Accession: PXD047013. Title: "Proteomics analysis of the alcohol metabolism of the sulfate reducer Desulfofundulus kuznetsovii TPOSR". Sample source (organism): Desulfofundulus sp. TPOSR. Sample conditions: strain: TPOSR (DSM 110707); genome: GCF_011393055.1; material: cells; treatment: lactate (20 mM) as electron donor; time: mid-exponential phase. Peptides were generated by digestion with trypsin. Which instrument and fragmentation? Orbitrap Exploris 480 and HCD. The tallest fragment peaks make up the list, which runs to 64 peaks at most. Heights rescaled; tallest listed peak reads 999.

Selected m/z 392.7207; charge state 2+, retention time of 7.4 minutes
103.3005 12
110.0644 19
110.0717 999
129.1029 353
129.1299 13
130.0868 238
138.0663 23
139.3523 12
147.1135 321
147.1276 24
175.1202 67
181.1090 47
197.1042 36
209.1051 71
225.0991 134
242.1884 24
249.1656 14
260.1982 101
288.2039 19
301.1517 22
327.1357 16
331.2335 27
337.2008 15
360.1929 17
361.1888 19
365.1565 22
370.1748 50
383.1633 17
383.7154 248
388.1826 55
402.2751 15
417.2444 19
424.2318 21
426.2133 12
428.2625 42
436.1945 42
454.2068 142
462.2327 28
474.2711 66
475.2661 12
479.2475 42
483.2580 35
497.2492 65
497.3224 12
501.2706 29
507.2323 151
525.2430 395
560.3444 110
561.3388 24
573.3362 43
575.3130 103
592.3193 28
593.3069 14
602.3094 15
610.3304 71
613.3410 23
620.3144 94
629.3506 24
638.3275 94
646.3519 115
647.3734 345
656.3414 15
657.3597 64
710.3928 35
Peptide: HSGTAALK
Estimated confidence: very high
Calculated monoisotopic mass: 783.4239 Da; Error: +3.7 ppm; Share of listed intensity explained: 76%; Cleavages seen: 6 of 7; Neutral mass: 783.427 Da
Peaks accounted for: 110.0717: Imm-H, 129.1029: y1-18, 130.0868: y1-17, 147.1135: y1, 197.1042: a2, 225.0991: b2, 242.1884: y2-18, 260.1982: y2, 301.1517: internal-GTAA, 331.2335: y3, 365.1565: b4-18, 383.7154: prec-18^2+, 402.2751: y4, 426.2133: a5, 436.1945: b5-18, 454.2068: b5, 497.2492: a6, 507.2323: b6-18, 525.2430: b6, 560.3444: y6, 610.3304: a7, 620.3144: b7-18, 638.3275: b7, 647.3734: y7